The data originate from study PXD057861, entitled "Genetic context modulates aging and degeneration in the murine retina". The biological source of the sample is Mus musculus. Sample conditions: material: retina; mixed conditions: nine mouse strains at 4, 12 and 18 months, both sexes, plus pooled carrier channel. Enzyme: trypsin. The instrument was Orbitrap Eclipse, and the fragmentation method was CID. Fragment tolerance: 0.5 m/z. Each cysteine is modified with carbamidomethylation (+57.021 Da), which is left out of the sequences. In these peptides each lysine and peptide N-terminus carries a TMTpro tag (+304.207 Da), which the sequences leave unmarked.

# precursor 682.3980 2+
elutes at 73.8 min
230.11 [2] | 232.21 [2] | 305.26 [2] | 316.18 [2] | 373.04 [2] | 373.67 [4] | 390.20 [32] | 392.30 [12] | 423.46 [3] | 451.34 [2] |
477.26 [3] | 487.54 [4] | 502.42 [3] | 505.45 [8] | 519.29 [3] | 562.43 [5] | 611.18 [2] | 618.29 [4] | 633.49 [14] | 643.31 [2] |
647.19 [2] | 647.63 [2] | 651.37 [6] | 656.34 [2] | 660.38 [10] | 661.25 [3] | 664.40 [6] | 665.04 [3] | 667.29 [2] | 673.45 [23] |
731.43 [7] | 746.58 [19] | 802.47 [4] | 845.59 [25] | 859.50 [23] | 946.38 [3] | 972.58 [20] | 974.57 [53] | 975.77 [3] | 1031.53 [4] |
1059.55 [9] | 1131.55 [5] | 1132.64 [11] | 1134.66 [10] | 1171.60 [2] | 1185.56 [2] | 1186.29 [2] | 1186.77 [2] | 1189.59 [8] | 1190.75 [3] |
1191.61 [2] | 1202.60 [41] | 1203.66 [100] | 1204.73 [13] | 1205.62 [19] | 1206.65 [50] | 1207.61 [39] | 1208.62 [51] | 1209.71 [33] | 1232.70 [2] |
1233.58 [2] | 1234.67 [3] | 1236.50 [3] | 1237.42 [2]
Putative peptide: SLGALVEGTGR (near certain)
Elemental formula: C52[13C]7H103N15[15N]2O19 | Monoisotopic mass: 1362.7792 Da | Precursor mass error: +1.7 ppm | Bond coverage: 10 of 10 | Protein: Retinol-binding protein 3 (Rbp3, P49194) | Protein positions: 633-643 | Neutral mass: 1362.781 Da | Residues whose order the peaks leave open: none
Fragment matches: y2 (232.21) | y3-NH3 (316.18) | y4 (390.20) | b1 (392.30) | b2 (505.45) | y5 (519.29) | b3 (562.43) | y6 (618.29) | b4 (633.49) | p-H2O^2 (673.45) | y7 (731.43) | b5 (746.58) | y8 (802.47) | b6 (845.59) | y9 (859.50) | y10 (972.58) | b7 (974.57) | b8 (1031.53) | b9 (1132.64) | b10-H2O (1171.60) | b10 (1189.59) | b10 M+1 (1190.75)